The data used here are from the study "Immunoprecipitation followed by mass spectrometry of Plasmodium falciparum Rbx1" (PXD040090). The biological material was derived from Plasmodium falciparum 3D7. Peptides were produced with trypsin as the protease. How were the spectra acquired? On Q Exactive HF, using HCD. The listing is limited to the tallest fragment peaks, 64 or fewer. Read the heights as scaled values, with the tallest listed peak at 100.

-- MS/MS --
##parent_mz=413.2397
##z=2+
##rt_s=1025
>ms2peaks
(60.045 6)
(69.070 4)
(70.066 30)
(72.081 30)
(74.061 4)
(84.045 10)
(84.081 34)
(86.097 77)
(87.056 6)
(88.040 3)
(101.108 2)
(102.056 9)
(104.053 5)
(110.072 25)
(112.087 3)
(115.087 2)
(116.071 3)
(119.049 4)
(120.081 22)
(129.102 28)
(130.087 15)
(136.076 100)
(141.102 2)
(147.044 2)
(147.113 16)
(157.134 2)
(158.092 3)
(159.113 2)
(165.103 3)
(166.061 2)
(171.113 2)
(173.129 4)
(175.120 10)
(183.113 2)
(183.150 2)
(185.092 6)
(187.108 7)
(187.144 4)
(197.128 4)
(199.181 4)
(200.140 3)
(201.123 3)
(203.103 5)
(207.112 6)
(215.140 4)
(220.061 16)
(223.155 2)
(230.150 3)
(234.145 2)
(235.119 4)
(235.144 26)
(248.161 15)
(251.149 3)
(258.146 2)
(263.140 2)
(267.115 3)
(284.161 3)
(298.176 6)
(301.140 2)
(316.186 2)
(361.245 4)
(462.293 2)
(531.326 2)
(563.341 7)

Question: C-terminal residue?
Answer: K (lysine).

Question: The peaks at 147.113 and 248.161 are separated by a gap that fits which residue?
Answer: The interval measures 101.048 and matches threonine (T), residue mass 101.048.

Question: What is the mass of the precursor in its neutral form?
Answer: Evaluating 2 × (m/z − 1.00728) gives 824.465 Da.

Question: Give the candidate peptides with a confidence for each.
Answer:
- YVTTLTK [near certain]

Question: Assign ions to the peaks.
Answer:
y1: 147.113
y2: 248.161
y3: 361.245
y4: 462.293
y5: 563.341
b2: 263.140
y1-H2O: 129.102
y1-NH3: 130.087
y2-H2O: 230.150
a2: 235.144
internal-VT-CO: 173.129
internal-VT-H2O: 183.113
internal-TT-H2O: 185.092
internal-TL-CO: 187.144
internal-TL-H2O: 197.128
internal-VT: 201.123
internal-TT: 203.103
internal-TL: 215.140
internal-TTL-H2O: 298.176
internal-TTL: 316.186
imm(V): 72.081
imm(T): 74.061
imm(K-NH3): 84.081
imm(L/I): 86.097
imm(K): 101.108
imm(Y): 136.076

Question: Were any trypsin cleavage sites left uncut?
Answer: No, none.

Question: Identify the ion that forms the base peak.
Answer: The m/z 136.076 peak is imm(Y), meaning the immonium ion of tyrosine.

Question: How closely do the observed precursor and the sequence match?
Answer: A theoretical m/z of 413.2395 puts the error at +0.6 ppm.